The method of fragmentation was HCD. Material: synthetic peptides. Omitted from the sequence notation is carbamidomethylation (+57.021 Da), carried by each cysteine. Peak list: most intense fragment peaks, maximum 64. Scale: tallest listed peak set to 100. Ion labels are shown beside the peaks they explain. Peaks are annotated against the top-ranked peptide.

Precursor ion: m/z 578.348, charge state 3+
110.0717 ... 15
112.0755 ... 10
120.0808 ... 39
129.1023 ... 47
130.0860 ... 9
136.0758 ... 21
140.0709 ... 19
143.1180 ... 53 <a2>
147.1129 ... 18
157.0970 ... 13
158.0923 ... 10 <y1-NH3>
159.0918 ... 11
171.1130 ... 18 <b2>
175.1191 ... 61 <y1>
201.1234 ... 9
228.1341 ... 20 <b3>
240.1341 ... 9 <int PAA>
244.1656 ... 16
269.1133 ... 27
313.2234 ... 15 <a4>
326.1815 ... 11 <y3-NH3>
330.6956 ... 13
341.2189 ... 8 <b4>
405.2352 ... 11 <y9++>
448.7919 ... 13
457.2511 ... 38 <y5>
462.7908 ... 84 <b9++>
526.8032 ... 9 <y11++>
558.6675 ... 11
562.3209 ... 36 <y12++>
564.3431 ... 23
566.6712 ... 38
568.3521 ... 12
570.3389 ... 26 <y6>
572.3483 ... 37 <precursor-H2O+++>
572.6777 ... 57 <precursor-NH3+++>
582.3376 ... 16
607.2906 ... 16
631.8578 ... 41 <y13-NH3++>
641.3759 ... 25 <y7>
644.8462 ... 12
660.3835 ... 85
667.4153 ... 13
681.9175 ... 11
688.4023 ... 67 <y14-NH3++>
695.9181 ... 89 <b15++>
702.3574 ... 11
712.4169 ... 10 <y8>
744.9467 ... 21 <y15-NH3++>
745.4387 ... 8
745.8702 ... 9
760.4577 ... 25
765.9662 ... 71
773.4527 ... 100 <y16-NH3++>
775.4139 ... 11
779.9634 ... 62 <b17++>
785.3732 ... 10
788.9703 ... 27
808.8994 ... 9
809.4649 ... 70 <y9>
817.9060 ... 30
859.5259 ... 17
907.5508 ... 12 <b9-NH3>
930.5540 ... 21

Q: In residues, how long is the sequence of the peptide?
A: 18 residues.

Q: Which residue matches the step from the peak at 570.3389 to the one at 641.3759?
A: That is a gap of 71.0370, so it matches alanine (A) (residue mass 71.0371).

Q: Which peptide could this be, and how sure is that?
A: {"GLGLLRASRPAALGGPAR": "99%"}

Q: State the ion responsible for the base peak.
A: The ion observed at m/z 773.4527 is y16-NH3++. It represents the last 16 residues (GLLRASRPAALGGPAR), charge 2+ after loss of ammonia.

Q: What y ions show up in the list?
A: y1, y5, y6, y7, y8, y9, y11 and y12.

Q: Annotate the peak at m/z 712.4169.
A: That peak, m/z 712.4169, is y8: the last 8 residues (AALGGPAR), charge 1+.

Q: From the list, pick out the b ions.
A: b2, b3, b4, b9, b15 and b17.